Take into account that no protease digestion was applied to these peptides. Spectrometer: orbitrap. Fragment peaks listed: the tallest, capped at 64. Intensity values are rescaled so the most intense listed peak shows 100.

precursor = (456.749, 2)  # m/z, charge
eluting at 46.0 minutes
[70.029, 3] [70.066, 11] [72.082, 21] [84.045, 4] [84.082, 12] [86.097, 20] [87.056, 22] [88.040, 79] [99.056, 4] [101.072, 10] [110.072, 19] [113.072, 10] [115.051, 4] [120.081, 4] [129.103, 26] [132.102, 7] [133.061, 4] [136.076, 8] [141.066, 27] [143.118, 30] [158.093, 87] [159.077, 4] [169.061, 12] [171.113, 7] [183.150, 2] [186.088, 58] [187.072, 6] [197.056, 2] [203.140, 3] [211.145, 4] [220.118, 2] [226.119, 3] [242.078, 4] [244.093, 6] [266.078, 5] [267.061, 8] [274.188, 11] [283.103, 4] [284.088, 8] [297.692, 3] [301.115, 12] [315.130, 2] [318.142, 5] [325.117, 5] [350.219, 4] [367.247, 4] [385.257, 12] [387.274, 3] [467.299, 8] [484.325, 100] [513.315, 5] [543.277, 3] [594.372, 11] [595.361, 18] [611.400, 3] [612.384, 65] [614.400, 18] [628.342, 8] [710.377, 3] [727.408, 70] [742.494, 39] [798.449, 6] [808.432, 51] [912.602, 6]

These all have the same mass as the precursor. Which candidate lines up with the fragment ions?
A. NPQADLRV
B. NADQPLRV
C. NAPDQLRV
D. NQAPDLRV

B; NADQPLRV.

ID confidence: 99%
Peak assignments: 274.188 y2 +RV | 387.274 y3 +L | 484.325 y4 +P | 612.384 y5 +Q | 727.408 y6 +D | 798.449 y7 +A | 186.088 b2 +NA | 301.115 b3 +D | 467.299 y4-NH3 | 595.361 y5-NH3 | 710.377 y6-NH3 | 169.061 b2-NH3 | 283.103 b3-H2O | 284.088 b3-NH3 | 87.056 a1 | 158.093 a2 | 159.077 int AD-CO | 183.150 int PL-CO | 187.072 int AD | 211.145 int PL | 226.119 int QP | 244.093 int DQ | 315.130 int ADQ | 367.247 int PLR | 70.066 imm. P | 72.082 imm. V | 84.045 imm. Q-NH3 | 86.097 imm. L/I | 88.040 imm. D | 101.072 imm. Q